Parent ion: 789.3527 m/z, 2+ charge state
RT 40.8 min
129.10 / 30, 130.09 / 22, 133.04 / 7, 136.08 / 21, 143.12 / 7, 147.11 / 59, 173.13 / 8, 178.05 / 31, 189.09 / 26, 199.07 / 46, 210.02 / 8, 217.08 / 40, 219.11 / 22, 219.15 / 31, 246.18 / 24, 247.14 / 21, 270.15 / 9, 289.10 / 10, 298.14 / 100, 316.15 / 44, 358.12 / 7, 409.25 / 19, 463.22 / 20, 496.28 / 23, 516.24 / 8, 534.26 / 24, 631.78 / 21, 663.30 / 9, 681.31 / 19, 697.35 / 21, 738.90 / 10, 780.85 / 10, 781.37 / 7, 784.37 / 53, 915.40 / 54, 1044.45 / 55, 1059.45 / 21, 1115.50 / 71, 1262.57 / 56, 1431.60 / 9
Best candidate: DTVFAEMC[+57.0215]QSYVK (0.99)
PTMs: carbamidomethylation on C8
Formula: C68H104N16O23S2
From protein: ATP synthase subunit alpha, mitochondrial (atp1, Q9XPJ9)
Position in protein: 507-519
Taxon: Dictyostelium discoideum
Residues the ladder does not order: D1-T2, C8-Q9
Peak identities: 129.10 (y1-H2O+); 130.09 (y1-NH3+); 133.04 (Imm-C(cam)); 136.08 (Imm-Y); 147.11 (y1+); 189.09 (a2+); 199.07 (b2-H2O+); 217.08 (b2+); 219.11 (internal FA); 219.15 (internal VF-CO); 246.18 (y2+); 247.14 (internal VF); 289.10 (internal C[+57.0215]Q); 298.14 (b3-H2O+); 316.15 (b3+); 409.25 (y3+); 463.22 (b4+); 496.28 (y4+); 516.24 (b5-H2O+); 534.26 (b5+); 631.78 (y10++); 663.30 (b6+); 681.31 (y11++); 780.85 (parent-NH3++); 784.37 (y6+); 915.40 (y7+); 1044.45 (y8+); 1115.50 (y9+); 1262.57 (y10+); 1431.60 (b12+)

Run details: The sample is from Dictyostelium discoideum. Conditions of this sample: strain: AX3; genotype: wild type; treatment: immunoprecipitation with anti-O-Ser-fucose antibody; extract: anti-FOS immunoprecipitate. For digestion, trypsin was used. Fragmentation: HCD; instrument: Q Exactive Plus.